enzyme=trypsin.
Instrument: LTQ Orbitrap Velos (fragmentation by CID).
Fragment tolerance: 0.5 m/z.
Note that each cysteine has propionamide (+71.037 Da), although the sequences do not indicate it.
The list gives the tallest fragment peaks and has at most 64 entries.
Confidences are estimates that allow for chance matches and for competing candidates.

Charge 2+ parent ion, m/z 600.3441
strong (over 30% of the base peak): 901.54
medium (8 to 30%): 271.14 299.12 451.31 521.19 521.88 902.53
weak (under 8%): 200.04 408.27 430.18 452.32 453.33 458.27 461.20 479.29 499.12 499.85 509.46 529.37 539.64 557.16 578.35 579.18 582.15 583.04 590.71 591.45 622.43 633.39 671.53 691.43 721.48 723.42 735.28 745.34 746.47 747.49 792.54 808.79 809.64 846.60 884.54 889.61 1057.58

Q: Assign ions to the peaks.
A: 479.29 = y4; 578.35 = y5 +V; 691.43 = y6 +I; 901.54 = y8 +PI; 451.31 = y8 2+; 200.04 = b3 +AAG; 299.12 = b4 +V; 622.43 = b7 +PII; 721.48 = b8 +V; 792.54 = b9 +A; 271.14 = a4; 591.45 = parent-H2O 2+; 579.18 = y5 13C; 902.53 = y8 13C

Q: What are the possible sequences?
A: AAGVPIIVAM[Oxidation]NK
Confidence: 0.99

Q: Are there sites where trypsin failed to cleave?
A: Zero.

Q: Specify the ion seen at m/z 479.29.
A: At m/z 479.29 the ion is y4, which denotes the last 4 residues (AMNK), charge 1+.

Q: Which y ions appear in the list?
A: y4, y5, y6 and y8.